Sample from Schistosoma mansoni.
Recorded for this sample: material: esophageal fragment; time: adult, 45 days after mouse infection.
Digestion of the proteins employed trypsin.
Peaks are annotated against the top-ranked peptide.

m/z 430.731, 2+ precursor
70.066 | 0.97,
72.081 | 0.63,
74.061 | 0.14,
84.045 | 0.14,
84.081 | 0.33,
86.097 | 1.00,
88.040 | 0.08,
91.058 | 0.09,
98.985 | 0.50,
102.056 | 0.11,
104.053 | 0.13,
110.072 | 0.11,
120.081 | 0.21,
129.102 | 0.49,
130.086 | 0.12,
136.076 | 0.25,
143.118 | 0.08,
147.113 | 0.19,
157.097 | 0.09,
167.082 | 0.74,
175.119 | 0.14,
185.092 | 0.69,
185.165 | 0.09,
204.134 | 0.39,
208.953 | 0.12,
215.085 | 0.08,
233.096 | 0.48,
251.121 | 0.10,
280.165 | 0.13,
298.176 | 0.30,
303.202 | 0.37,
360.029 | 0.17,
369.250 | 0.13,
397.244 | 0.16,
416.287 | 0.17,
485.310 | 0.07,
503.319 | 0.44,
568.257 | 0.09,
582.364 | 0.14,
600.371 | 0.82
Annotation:
ion	m/z
y1	147.113
y2	204.134
y3	303.202
y4	416.287
y5	503.319
y6	600.371
y1-H2O	129.102
y1-NH3	130.086
y5-H2O	485.310
y6-H2O	582.364
a1	102.056
a2	233.096
VG internal	157.097
PS-H2O internal	167.082
PS internal	185.092
PSI-H2O internal	280.165
PSI internal	298.176
PSIV internal	397.244
imm(P)	70.066
imm(V)	72.081
imm(E-H2O)	84.045
imm(K-NH3)	84.081
imm(L/I)	86.097
imm(M)	104.053
Proposed sequence: EMPSIVGK (0.99)
PTMs: none; Matched intensity: 79%; Cleavages seen: 6 of 7; Organism: Schistosoma mansoni; Observed mass: 859.447 Da; Stretches of unproven order: E1-M2